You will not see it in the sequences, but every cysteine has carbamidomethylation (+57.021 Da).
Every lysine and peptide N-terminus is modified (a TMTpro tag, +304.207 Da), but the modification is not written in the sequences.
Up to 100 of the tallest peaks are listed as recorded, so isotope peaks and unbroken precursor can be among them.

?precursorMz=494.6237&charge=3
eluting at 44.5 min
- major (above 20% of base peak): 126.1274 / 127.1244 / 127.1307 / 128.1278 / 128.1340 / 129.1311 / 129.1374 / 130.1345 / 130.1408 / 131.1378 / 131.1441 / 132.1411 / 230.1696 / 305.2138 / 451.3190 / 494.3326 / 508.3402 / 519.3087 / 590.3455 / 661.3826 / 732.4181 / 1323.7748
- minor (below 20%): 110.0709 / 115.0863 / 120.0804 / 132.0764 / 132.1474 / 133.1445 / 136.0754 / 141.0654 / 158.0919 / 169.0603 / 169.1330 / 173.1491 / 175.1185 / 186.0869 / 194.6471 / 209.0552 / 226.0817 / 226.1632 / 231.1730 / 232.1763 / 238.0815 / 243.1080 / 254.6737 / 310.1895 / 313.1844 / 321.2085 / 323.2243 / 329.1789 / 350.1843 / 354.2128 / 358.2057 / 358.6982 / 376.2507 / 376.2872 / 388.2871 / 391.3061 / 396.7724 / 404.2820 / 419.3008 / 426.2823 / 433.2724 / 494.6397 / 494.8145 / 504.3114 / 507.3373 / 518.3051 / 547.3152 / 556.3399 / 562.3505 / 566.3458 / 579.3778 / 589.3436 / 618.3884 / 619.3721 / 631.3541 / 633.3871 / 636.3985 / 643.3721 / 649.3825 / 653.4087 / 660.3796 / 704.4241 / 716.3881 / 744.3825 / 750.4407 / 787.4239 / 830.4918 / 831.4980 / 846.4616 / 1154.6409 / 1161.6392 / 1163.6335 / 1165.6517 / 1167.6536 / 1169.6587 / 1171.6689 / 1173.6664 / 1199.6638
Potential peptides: {"VDAAANQGK": "99%"}
Mods: only the fixed ones; Chemical formula: C51[13C]14H110N14[15N]4O20; Monoisotopic mass: 1480.8495 Da; Intensity explained: 76%; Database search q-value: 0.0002; Protein match: Ribosome-binding protein 1 (Rrbp1, Q99PL5); Protein positions: 793-801; Precursor neutral mass: 1480.849 Da; Order taken from the database: none
Annotation: y1 (451.3190); y1^2 (226.1632); y2 (508.3402); y2^2 (254.6737); y3 (636.3985); y4 (750.4407); b1 (404.2820); b2 (519.3087); b3 (590.3455); b4 (661.3826); b5 (732.4181); b6 (846.4616); y3-H2O (618.3884); y3-NH3 (619.3721); y3-NH3^2 (310.1895); b4-H2O (643.3721); a1 (376.2872); a3 (562.3505); a4 (633.3871); a5 (704.4241); int AN-CO (158.0919); int AN (186.0869); int NQ (243.1080); whole tag (305.2138); reporter (126.1274); reporter (127.1244); reporter (127.1307); reporter (128.1278); reporter (128.1340); reporter (129.1311); reporter (129.1374); reporter (130.1345); reporter (130.1408); reporter (131.1378); reporter (131.1441); reporter (132.1411); reporter (132.1474); reporter (133.1445)

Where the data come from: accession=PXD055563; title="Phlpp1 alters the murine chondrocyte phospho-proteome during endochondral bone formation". Taxonomy: Mus musculus. Digested with trypsin. Spectra from Orbitrap Fusion Lumos.